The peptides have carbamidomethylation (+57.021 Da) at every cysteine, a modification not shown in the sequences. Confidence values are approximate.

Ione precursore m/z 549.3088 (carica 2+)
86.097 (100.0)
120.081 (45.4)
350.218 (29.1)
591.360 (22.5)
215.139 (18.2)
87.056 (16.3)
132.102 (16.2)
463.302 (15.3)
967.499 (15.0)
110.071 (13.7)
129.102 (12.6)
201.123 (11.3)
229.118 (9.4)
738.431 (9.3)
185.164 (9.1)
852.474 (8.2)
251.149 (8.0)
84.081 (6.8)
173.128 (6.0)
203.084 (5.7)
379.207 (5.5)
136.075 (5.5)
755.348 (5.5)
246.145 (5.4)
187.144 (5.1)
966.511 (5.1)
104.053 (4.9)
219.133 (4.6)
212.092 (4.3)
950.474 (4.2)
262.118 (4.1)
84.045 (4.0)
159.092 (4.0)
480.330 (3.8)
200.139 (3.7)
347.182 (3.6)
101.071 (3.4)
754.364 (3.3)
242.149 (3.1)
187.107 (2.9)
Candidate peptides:
* VIHLQFNNI: 99%
Mods: none | Share of listed intensity explained: 72% | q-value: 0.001 | Protein: Mimecan (OGN, P20774) | Protein positions: 238-246 | Taxon: Homo sapiens | Observed mass: 1096.603 Da | Order not fixed by the main ion series: V1-H3
Peak identities:
86.097 (100.0) <imm. L/I>
120.081 (45.4) <imm. F>
350.218 (29.1) <b3>
591.360 (22.5) <b5>
215.139 (18.2) <?>
87.056 (16.3) <imm. N>
132.102 (16.2) <y1>
463.302 (15.3) <b4>
967.499 (15.0) <?>
110.071 (13.7) <imm. H>
129.102 (12.6) <?>
201.123 (11.3) <?>
229.118 (9.4) <y2-NH3>
738.431 (9.3) <b6>
185.164 (9.1) <a2>
852.474 (8.2) <b7>
251.149 (8.0) <internal IH>
84.081 (6.8) <?>
173.128 (6.0) <?>
203.084 (5.7) <?>
379.207 (5.5) <internal HLQ>
136.075 (5.5) <?>
755.348 (5.5) <?>
246.145 (5.4) <y2>
187.144 (5.1) <?>
966.511 (5.1) <b8>
104.053 (4.9) <?>
219.133 (4.6) <?>
212.092 (4.3) <?>
950.474 (4.2) <?>
262.118 (4.1) <internal FN>
84.045 (4.0) <imm. Q-NH3>
159.092 (4.0) <?>
480.330 (3.8) <?>
200.139 (3.7) <?>
347.182 (3.6) <?>
101.071 (3.4) <imm. Q>
754.364 (3.3) <?>
242.149 (3.1) <internal LQ>
187.107 (2.9) <?>

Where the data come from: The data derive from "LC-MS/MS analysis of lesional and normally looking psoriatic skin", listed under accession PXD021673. The sample is from Homo sapiens. Label-free proteomics of skin biopsies comparing lesional and normally looking (uninvolved) skin of plaque psoriasis patients with skin of healthy volunteers. Each patient gave a paired lesional and uninvolved biopsy; volunteers gave one biopsy each (5 per group). Differentially expressed proteins were examined for metabolic changes and estrogen-responsive proteins. Experimental condition: material: healthy skin; clinical group: healthy volunteer. enzyme=trypsin. Mass spectrometer Q Exactive, fragmentation HCD.